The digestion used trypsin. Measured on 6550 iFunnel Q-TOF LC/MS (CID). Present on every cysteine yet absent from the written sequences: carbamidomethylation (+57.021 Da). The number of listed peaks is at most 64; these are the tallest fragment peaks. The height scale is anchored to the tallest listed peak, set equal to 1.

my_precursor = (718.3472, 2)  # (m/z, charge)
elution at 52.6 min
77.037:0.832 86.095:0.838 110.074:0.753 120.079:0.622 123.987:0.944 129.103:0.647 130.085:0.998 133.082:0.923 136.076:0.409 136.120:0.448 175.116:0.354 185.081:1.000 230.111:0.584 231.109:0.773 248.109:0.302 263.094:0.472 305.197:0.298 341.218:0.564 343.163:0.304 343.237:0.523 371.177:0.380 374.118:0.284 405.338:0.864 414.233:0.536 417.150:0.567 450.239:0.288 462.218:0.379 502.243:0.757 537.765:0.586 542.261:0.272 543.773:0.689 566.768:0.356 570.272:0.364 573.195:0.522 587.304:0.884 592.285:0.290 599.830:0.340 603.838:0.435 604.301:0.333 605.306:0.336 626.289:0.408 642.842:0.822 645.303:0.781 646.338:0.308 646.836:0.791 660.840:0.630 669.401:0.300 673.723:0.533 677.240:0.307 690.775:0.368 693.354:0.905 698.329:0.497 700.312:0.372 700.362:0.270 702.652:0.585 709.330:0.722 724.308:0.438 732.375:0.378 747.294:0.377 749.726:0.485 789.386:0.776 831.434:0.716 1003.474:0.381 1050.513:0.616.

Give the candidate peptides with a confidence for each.
DFVAHQSDFLEK - almost certain, 99%

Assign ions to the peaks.
130.09: y1-NH3, 587.30: y10++, 86.10: immonium L/I, 645.30: b11++, 502.24: y8++, 110.07: immonium H, 709.33: prec-H2O++, 129.10: y1-H2O, 660.84: y11++, 120.08: immonium F, 537.77: y9++, 698.33: b6, 1003.47: y8, 570.27: b5

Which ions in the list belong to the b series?
b5, b6 and b11.